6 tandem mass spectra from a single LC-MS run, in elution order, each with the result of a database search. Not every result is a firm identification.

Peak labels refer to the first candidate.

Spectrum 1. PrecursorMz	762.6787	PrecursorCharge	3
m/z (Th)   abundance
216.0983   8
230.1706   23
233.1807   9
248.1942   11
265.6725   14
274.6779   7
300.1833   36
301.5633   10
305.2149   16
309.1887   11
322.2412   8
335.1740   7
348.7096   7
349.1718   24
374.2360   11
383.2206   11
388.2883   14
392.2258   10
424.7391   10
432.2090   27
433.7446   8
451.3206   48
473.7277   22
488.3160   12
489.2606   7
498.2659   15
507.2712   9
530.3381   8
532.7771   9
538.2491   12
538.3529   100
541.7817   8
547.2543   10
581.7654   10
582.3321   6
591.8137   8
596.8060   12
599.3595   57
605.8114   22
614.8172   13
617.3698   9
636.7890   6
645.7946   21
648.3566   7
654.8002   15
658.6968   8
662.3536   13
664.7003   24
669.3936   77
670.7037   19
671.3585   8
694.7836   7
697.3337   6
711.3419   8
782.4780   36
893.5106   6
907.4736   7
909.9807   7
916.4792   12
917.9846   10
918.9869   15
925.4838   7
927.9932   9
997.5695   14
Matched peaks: {"y1 +K[+304.2071]": 451.3206, "y2 +S": 538.3529, "y3 +M": 669.3936, "y4 +L": 782.4780, "y6 +SQ": 997.5695, "y5-NH3": 893.5106, "b2-H3PO4": 530.3381, "b2-H3PO4^2+": 265.6725, "b3-H3PO4": 697.3337, "b3-H3PO4^2+": 349.1718, "whole tag": 305.2149}
Best match: [+304.2071]-S[+79.9663]RS[+79.9663]PS[+79.9663]TESQLMSK[+304.2071]
Certainty: 0.45
Runners-up: [+304.2071]-S[+79.9663]RS[+79.9663]PST[+79.9663]ESQLMSK[+304.2071] (0.35); [+304.2071]-S[+79.9663]RSPS[+79.9663]T[+79.9663]ESQLMSK[+304.2071] (0.10)
Observed mass: 2285.014 Da

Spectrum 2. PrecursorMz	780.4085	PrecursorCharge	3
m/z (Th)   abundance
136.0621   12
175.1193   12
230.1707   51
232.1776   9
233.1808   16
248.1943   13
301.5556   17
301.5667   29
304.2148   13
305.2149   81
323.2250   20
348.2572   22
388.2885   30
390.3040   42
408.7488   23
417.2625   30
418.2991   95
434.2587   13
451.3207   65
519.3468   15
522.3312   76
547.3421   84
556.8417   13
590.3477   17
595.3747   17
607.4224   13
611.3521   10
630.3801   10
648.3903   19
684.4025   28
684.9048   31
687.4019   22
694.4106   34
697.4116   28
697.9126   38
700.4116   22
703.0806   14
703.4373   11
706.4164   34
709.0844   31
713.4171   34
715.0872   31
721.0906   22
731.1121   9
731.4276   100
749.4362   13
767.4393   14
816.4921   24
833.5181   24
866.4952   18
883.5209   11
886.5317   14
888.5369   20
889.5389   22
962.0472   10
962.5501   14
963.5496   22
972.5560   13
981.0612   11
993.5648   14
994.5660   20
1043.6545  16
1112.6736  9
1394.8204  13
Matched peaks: {"y1 +K[+304.2071]": 451.3207, "y2 +R": 607.4224, "y2^2+": 304.2148, "y4 +PE": 833.5181, "y4^2+": 417.2625, "y6 +PL": 1043.6545, "y6^2+": 522.3312, "b1 +[+304.2071]-L": 418.2991, "b2 +E": 547.3421, "b3 +T": 648.3903, "y4-NH3": 816.4921, "y4-NH3^2+": 408.7488, "y7-H3PO4": 1112.6736, "y7-H3PO4^2+": 556.8417, "y10-H3PO4^2+": 706.4164, "b3-H2O": 630.3801, "b4-H3PO4": 731.4276, "a1": 390.3040, "a2": 519.3468, "whole tag": 305.2149}
Best match: [+304.2071]-LETT[+79.9663]PTTS[+79.9663]PLPERK[+304.2071] picked at isotope +1
Certainty: 0.60
Runners-up: [+304.2071]-LETTPTT[+79.9663]S[+79.9663]PLPERK[+304.2071] picked at isotope +1 (0.15); [+304.2071]-LETTPT[+79.9663]TS[+79.9663]PLPERK[+304.2071] picked at isotope +1 (0.10); anything else (0.15)
Observed mass: 2338.204 Da (M+1 peak)

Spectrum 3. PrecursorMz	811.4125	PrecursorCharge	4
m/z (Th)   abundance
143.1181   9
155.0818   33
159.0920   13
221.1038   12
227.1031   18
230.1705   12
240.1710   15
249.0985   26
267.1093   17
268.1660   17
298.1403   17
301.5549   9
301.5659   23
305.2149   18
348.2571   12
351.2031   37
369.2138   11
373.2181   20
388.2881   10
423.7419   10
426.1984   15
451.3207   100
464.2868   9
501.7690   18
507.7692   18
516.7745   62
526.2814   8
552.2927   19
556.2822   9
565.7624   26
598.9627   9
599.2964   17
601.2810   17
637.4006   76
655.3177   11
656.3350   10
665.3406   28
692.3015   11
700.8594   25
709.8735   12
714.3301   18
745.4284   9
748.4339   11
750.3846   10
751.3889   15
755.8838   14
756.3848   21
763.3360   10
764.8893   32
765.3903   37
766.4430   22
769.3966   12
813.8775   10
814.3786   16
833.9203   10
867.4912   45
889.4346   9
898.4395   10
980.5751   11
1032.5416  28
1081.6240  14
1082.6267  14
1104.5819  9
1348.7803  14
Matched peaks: {"y1 +K[+304.2071]": 451.3207, "y2 +W": 637.4006, "y3 +E": 766.4430, "y4 +T": 867.4912, "y5 +I": 980.5751, "y6 +T": 1081.6240, "y9 +PGI": 1348.7803, "b7^2+": 565.7624, "b8^2+ +A": 601.2810, "b10^2+ +PE": 714.3301, "b12^2+ +AQ": 813.8775, "y3-H2O": 748.4339, "b4-H3PO4": 745.4284, "b4-H3PO4^2+": 373.2181, "b5-H3PO4^2+": 423.7419, "b7-H3PO4": 1032.5416, "b7-H3PO4^2+": 516.7745, "b8-H3PO4^2+": 552.2927, "b10-H3PO4^2+": 665.3406, "b11-H3PO4^2+": 700.8594, "b12-H3PO4^2+": 764.8893, "int PG": 155.0818, "int PE": 227.1031, "int HE-H2O": 249.0985, "int HE": 267.1093, "int PGI": 268.1660, "int APE": 298.1403, "int PGIT": 369.2138, "int PEAQ": 426.1984, "int PEAQHE": 692.3015, "imm(W)": 159.0920, "whole tag": 305.2149, "b12-H3PO4^2+ 13C": 765.3903, "b12^2+ 13C": 814.3786, "y6 13C": 1082.6267}
Best match: [+304.2071]-RQS[+79.9663]STADAPEAQHEPGITITEWK[+304.2071] picked at isotope +2
Certainty: 0.90
Backbone bonds with an ion: 11 of 22
Observed mass: 3241.621 Da (M+2 peak)
Order taken from the database: R1-D7, P9-E10, A11-Q12, H13-E14, P15-I17

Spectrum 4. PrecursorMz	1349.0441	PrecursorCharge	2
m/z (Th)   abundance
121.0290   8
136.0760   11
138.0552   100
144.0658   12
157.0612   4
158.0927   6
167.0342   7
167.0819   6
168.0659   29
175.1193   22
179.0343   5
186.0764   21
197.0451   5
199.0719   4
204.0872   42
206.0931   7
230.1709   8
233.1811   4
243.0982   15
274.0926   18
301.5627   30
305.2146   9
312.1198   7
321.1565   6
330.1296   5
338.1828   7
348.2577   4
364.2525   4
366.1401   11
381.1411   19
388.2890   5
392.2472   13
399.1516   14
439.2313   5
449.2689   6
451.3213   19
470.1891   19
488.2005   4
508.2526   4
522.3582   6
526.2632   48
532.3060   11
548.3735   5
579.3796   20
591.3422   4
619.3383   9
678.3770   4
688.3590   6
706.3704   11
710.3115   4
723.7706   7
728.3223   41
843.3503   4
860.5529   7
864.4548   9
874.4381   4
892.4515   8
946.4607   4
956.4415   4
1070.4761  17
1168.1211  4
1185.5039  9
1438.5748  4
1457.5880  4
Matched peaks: {"y1 +R": 175.1193, "y2 +Y": 338.1828, "y3 +T": 439.2313, "y4 +S": 526.2632, "y6 +SD": 728.3223, "y7 +D": 843.3503, "y8 +L": 956.4415, "y9 +N": 1070.4761, "y10 +D": 1185.5039, "b1 +[+304.2071]-S": 392.2472, "b2 +G": 449.2689, "y1-NH3": 158.0927, "y2-NH3": 321.1565, "y4-H2O": 508.2526, "y6-H2O": 710.3115, "b3-CH4SO": 532.3060, "a1": 364.2525, "imm(Y)": 136.0760, "whole tag": 305.2146}
Best match: [+304.2071]-SGM[+15.9949]S[+79.9663]SWWSSDDNLDSDSTYR picked at isotope +1
Certainty: 0.40
Runners-up: [+304.2071]-SGM[+15.9949]SS[+79.9663]WWSSDDNLDSDSTYR picked at isotope +1 (0.35); [+304.2071]-SGM[+15.9949]SSWWS[+79.9663]SDDNLDSDSTYR picked at isotope +1 (0.10); [+304.2071]-SGM[+15.9949]SSWWSS[+79.9663]DDNLDSDSTYR picked at isotope +1 (0.10)
Observed mass: 2696.074 Da (M+1 peak)

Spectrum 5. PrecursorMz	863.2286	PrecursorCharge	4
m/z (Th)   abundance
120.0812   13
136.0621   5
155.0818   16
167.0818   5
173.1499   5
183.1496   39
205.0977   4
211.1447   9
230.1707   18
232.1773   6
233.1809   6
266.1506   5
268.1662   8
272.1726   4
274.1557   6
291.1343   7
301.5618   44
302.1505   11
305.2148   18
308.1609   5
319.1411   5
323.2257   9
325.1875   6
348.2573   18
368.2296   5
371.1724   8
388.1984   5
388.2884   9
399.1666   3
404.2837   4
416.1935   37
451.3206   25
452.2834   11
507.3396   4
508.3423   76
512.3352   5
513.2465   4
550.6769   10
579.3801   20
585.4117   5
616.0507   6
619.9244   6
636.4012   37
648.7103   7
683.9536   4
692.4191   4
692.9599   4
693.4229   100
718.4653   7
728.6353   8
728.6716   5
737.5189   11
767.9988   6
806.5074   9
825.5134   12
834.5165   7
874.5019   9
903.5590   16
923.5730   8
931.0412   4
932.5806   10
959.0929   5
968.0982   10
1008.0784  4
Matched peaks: {"y1 +K[+304.2071]": 451.3206, "y2 +G": 508.3423, "y3 +A": 579.3801, "y4 +G": 636.4012, "y5 +G": 693.4229, "y6 +L": 806.5074, "y7 +P": 903.5590, "y7^2+": 452.2834, "b1 +[+304.2071]-K[+304.2071]": 737.5189, "b2^2+ +K[+304.2071]": 585.4117, "b3-H3PO4^2+": 619.9244, "b4-H3PO4^2+": 683.9536, "b7-H3PO4^2+": 874.5019, "b8-H3PO4^2+": 931.0412, "int PG": 155.0818, "int PL-CO": 183.1496, "int GF": 205.0977, "int PL": 211.1447, "int PLG": 268.1662, "int PGF": 302.1505, "int GFN": 319.1411, "int NPL": 325.1875, "int PGFN": 416.1935, "int PGFNP": 513.2465, "imm(F)": 120.0812, "whole tag": 305.2148}
Best match: [+304.2071]-K[+304.2071]K[+304.2071]S[+79.9663]QS[+79.9663]VDITAPGFNPLGGAGK[+304.2071] picked at isotope +1
Certainty: 0.90
Runners-up: [+304.2071]-K[+304.2071]K[+304.2071]S[+79.9663]QSVDIT[+79.9663]APGFNPLGGAGK[+304.2071] picked at isotope +1 (0.10)
Backbone bonds with an ion: 9 of 20
Observed mass: 3448.885 Da (M+1 peak)
Order taken from the database: S3-N14

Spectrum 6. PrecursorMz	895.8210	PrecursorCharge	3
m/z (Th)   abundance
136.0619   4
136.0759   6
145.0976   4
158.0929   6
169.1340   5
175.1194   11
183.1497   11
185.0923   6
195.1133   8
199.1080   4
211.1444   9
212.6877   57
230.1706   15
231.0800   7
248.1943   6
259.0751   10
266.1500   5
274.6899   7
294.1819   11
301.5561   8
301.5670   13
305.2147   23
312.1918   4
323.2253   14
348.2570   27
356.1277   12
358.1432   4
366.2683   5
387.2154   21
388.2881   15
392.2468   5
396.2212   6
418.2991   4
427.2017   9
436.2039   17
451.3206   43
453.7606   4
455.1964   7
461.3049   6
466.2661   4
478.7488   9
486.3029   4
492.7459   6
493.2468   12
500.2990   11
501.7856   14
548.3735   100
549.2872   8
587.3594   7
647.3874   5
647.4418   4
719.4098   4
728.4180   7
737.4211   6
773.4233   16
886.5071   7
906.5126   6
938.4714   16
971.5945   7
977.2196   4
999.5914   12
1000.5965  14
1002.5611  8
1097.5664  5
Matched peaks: {"y1 +K[+304.2071]": 451.3206, "y2 +P": 548.3735, "y2^2+": 274.6899, "y3 +V": 647.4418, "y6 +PPC[+58.0055]": 1002.5611, "y6^2+": 501.7856, "b5^2+": 436.2039, "b6^2+ +I": 492.7459, "b7 +I": 1097.5664, "b7^2+": 549.2872, "y4-NH3^2+": 396.2212, "b3-H3PO4": 587.3594, "b3-H3PO4^2+": 294.1819, "b5-H3PO4": 773.4233, "b5-H3PO4^2+": 387.2154, "b5-H2O^2+": 427.2017, "b6-H3PO4": 886.5071, "b7-H3PO4": 999.5914, "b7-H3PO4^2+": 500.2990, "int IP-CO": 183.1497, "int PP": 195.1133, "int TP": 199.1080, "int IP": 211.1444, "int PC[+58.0055]-CO": 231.0800, "int PC[+58.0055]": 259.0751, "int PLT": 312.1918, "int PPC[+58.0055]": 356.1277, "int PC[+58.0055]V": 358.1432, "int PPC[+58.0055]V": 455.1964, "whole tag": 305.2147, "b6^2+ 13C": 493.2468, "b7-H3PO4 13C": 1000.5965}
Best match: [+304.2071]-RGS[+79.9663]ADIIPLTATTPPC[+58.0055]VPK[+304.2071] picked at isotope +2
Certainty: 0.90
Observed mass: 2684.441 Da (M+2 peak)

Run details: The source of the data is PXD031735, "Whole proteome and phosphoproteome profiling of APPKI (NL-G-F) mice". Species sampled: Mus musculus. Brain proteome and phosphoproteome of APP knock-in (NL-G-F) mice were profiled with TMT labelling and compared with wild type controls to understand molecular changes in amyloid pathology. Sample details: material: brain. The protein sample was treated with trypsin for digestion. Acquired on Q Exactive HF with HCD.